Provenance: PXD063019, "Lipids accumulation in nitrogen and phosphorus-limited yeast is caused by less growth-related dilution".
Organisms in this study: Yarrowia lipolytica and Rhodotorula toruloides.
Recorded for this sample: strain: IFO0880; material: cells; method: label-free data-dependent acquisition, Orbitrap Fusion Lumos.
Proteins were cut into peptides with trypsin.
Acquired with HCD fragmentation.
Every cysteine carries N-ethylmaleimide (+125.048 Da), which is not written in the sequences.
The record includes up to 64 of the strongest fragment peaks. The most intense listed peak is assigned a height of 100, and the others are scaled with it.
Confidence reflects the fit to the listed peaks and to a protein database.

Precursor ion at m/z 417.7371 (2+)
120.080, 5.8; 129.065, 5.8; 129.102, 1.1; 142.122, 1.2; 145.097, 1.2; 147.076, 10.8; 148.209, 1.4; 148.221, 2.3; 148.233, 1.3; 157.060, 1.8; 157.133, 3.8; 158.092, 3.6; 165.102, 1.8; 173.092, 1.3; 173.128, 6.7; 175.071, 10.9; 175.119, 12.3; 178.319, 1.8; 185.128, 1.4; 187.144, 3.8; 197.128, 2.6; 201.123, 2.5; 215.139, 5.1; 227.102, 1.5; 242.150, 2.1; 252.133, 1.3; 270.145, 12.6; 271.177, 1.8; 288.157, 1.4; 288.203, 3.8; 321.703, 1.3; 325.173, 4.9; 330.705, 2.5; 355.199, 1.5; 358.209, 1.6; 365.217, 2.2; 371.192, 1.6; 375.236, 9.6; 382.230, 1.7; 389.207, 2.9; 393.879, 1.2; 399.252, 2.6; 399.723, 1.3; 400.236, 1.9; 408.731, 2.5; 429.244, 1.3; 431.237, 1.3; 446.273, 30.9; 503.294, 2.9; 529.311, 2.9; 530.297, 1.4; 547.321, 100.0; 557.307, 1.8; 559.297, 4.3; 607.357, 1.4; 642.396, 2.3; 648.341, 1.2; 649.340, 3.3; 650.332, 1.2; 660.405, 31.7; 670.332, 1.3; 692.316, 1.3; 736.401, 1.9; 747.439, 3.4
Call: SSITASLR (0.99)
PTMs: none | Chemical formula: C34H63N11O13 | Mass error: -1.2 ppm | Bond coverage: 7 of 7 | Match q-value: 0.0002 | Observed mass: 833.460 Da
Labelled peaks:
547.321: y5
660.405: y6
446.273: y4
270.145: b3-H2O
175.119: y1
175.071: b2
147.076: a2
375.236: y3
173.128: SI-CO internal
215.139: IT internal
288.203: y2
187.144: IT-CO internal
158.092: y1-NH3
747.439: y7
389.207: b4
529.311: y5-H2O
197.128: IT-H2O internal
330.705: y6++
408.731: prec-H2O++
201.123: SI internal
642.396: y6-H2O
365.217: y7-H2O++
157.060: b2-H2O
271.177: y2-NH3
358.209: y3-NH3
371.192: b4-H2O
288.157: b3
530.297: y5-NH3
321.703: y6-H2O++
173.092: TA internal
429.244: y4-NH3
145.097: TA-CO internal